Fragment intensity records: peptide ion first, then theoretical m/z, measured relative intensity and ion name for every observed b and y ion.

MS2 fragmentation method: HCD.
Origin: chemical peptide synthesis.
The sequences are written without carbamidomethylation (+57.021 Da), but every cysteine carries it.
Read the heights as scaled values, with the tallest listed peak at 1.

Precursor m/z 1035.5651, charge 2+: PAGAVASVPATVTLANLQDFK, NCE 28
147.113, 0.01 [y1]
169.097, 0.02 [b2]
226.119, 0.05 [b3]
294.181, 0.04 [y2]
297.156, 0.24 [b4]
396.224, 0.27 [b5]
409.208, 0.02 [y3]
467.261, 0.28 [b6]
537.267, 0.04 [y4]
554.293, 0.18 [b7]
650.351, 0.02 [y5]
653.362, 0.16 [b8]
709.388, 0.02 [y13^2]
750.414, 0.01 [b9]
764.394, 0.05 [y6]
821.452, 0.01 [b10]
835.431, 0.05 [y7]
922.499, 0.01 [b11]
948.515, 0.03 [y8]
1021.568, 0.01 [b12]
1049.563, 0.07 [y9]
1148.631, 0.02 [y10]
1249.679, 0.03 [y11]
1306.737, 0.01 [b15]
1320.716, 0.02 [y12]
1417.769, 1.00 [y13]
1420.779, 0.01 [b16]
1516.837, 0.07 [y14]
1603.869, 0.10 [y15]
1674.906, 0.10 [y16]
1773.974, 0.02 [y17]
1776.949, 0.01 [b19]

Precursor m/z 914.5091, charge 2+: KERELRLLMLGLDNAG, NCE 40
147.076, 0.07 [y2]
258.145, 0.04 [b2]
261.119, 0.06 [y3]
414.246, 0.11 [b3]
519.825, 0.07 [b8^2]
543.289, 0.12 [b4]
585.345, 0.13 [b9^2]
670.398, 0.18 [b11^2]
726.940, 0.10 [b12^2]
784.453, 1.00 [b13^2]
785.940, 0.10 [y14^2]
841.475, 0.14 [b14^2]
1285.730, 0.05 [y12]

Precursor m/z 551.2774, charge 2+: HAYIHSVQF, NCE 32
166.086, 0.20 [y1]
209.103, 0.39 [b2]
294.145, 0.16 [y2]
311.658, 0.51 [b5^2]
355.174, 1.00 [b6^2]
372.167, 0.25 [b3]
404.709, 0.20 [b7^2]
468.738, 0.25 [b8^2]
485.251, 0.35 [b4]
622.310, 0.17 [b5]
709.342, 0.13 [b6]
808.410, 0.15 [b7]
964.489, 0.06 [y8]

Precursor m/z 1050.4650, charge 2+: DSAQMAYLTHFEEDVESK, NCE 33
147.113, 0.23 [y1]
203.066, 0.23 [b2]
234.145, 1.00 [y2]
274.103, 0.28 [b3]
363.187, 0.28 [y3]
402.162, 0.65 [b4]
462.256, 0.28 [y4]
533.202, 0.21 [b5]
577.283, 0.31 [y5]
604.240, 0.33 [b6]
706.325, 0.22 [y6]
748.849, 0.23 [y12^2]
784.367, 0.14 [y13^2]
835.368, 0.22 [y7]
982.436, 0.39 [y8]
992.951, 0.14 [y17^2]
1119.495, 0.46 [y9]
1220.543, 0.77 [y10]
1265.562, 0.26 [b11]
1333.627, 0.48 [y11]
1496.690, 0.63 [y12]
1567.728, 0.47 [y13]
1698.768, 0.23 [y14]

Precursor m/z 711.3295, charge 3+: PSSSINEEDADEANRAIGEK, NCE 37
147.113, 0.98 [y1]
185.092, 0.86 [b2]
272.124, 0.36 [b3]
276.155, 0.15 [y2]
333.177, 1.00 [y3]
359.156, 0.46 [b4]
446.261, 0.28 [y4]
494.265, 0.28 [y9^2]
517.298, 0.20 [y5]
587.297, 0.32 [y11^2]
644.810, 0.16 [y12^2]
709.331, 0.33 [y13^2]
773.853, 0.23 [y14^2]
787.442, 0.24 [y7]
830.874, 0.49 [y15^2]
858.479, 0.57 [y8]
887.416, 0.32 [y16^2]
930.932, 0.18 [y17^2]
974.448, 0.33 [y18^2]
987.522, 0.62 [y9]
1102.549, 0.57 [y10]
1173.586, 0.74 [y11]
1288.613, 0.66 [y12]
1417.655, 0.51 [y13]
1546.698, 0.24 [y14]
1660.741, 0.27 [y15]

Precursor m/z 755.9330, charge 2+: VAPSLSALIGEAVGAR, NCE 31
171.113, 0.07 [b2]
175.119, 0.06 [y1]
268.166, 0.03 [b3]
303.178, 0.13 [y3]
402.246, 0.07 [y4]
468.282, 0.06 [b5]
473.283, 0.10 [y5]
602.326, 0.14 [y6]
626.351, 0.06 [b7]
659.347, 1.00 [y7]
670.880, 0.98 [y14^2]
706.399, 0.09 [y15^2]
739.435, 0.12 [b8]
772.431, 0.66 [y8]
852.519, 0.04 [b9]
885.515, 0.44 [y9]
956.552, 0.32 [y10]
1043.584, 0.61 [y11]
1156.668, 0.16 [y12]
1243.700, 0.13 [y13]
1340.753, 0.15 [y14]

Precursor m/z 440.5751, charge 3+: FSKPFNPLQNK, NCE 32
147.113, 0.10 [y1]
235.108, 0.13 [b2]
261.156, 0.29 [y2]
300.179, 0.51 [y5^2]
304.166, 0.01 [b5^2]
361.187, 0.03 [b6^2]
363.203, 0.05 [b3]
389.214, 0.26 [y3]
409.713, 0.02 [b7^2]
460.255, 0.04 [b4]
466.255, 0.01 [b8^2]
479.261, 0.18 [y8^2]
502.298, 0.35 [y4]
530.285, 0.02 [b9^2]
543.309, 0.07 [y9^2]
586.825, 0.03 [y10^2]
599.351, 1.00 [y5]
607.324, 0.08 [b5]
713.394, 0.11 [y6]
721.367, 0.14 [b6]
860.462, 0.05 [y7]
957.515, 0.24 [y8]

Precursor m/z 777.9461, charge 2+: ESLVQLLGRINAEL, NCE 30
132.102, 0.11 [y1]
217.082, 0.13 [b2]
330.166, 0.50 [b3]
429.234, 0.11 [b4]
670.377, 0.14 [b6]
772.431, 1.00 [y7]
885.515, 0.74 [y8]
996.584, 0.19 [b9]
998.599, 0.66 [y9]
1109.668, 0.29 [b10]
1126.658, 0.82 [y10]
1225.726, 0.24 [y11]

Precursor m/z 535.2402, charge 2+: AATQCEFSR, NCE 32
143.081, 0.22 [b2]
175.119, 0.07 [y1]
244.129, 0.08 [b3]
262.151, 0.14 [y2]
349.650, 0.03 [y5^2]
372.188, 0.01 [b4]
409.219, 0.22 [y3]
413.679, 0.08 [y6^2]
464.203, 0.10 [y7^2]
499.722, 0.01 [y8^2]
532.218, 0.01 [b5]
538.262, 0.27 [y4]
698.293, 1.00 [y5]
808.329, 0.05 [b7]
826.351, 0.33 [y6]
927.399, 0.31 [y7]
998.436, 0.02 [y8]